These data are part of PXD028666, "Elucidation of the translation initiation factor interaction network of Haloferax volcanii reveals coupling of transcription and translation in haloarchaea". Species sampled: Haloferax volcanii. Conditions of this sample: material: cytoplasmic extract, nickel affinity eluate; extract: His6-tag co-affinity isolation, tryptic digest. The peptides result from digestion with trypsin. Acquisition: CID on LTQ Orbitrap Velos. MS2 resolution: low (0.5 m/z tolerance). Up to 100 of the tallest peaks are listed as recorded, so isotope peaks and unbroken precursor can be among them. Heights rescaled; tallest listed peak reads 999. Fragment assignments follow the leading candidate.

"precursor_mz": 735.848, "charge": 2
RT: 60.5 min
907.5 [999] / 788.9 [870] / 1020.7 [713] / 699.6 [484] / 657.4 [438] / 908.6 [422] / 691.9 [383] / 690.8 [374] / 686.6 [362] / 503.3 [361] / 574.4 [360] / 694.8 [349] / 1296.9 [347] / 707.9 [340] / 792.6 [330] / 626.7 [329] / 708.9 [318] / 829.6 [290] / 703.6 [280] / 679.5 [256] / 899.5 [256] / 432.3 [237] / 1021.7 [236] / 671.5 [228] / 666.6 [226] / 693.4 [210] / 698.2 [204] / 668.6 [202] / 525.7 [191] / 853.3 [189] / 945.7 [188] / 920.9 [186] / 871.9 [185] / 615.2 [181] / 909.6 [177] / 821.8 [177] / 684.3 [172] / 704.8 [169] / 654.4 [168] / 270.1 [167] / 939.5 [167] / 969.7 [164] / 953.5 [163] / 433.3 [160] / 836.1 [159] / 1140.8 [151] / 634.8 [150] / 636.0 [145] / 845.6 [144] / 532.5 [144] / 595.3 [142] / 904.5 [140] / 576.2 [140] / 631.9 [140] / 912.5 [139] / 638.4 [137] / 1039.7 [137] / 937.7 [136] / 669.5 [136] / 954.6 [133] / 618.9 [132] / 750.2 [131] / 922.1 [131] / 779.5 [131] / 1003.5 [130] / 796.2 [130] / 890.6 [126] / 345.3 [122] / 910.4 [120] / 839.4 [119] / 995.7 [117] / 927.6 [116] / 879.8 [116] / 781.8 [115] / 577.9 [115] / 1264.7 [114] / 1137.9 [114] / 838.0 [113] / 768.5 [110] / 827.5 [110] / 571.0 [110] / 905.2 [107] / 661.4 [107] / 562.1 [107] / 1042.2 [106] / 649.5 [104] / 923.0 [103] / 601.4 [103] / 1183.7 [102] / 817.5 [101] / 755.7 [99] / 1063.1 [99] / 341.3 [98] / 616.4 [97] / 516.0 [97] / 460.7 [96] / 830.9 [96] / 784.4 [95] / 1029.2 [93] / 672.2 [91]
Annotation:
345.3	y3 +GIR
432.3	y4 +S
503.3	y5 +A
574.4	y6 +A
792.6	y8 +AM(+15.99)
907.5	y9 +D
1020.7	y10 +L
679.5	b6
1039.7	b10
1296.9	b13 +SGI
661.4	b6-H2O
1183.7	y11 or b12
908.6	y9+i
1021.7	y10+i
Putative IDs:
  AESYLDAM(+15.99)AASGIR (confidence 99%)
Modified residues: oxidation on M8 | Calculated mass: 1469.6820 Da | Bond coverage: 8 of 13 | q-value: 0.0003 | Protein match: tRNA (guanine(26)-N(2))-dimethyltransferase (trm1, A0A8T5BYL4) | Residues: 54-67 | Protein's organism: Haloferax volcanii | Neutral mass: 1469.681 Da | Order not fixed by the main ion series: A1-Y4, A7-M8, G12-I13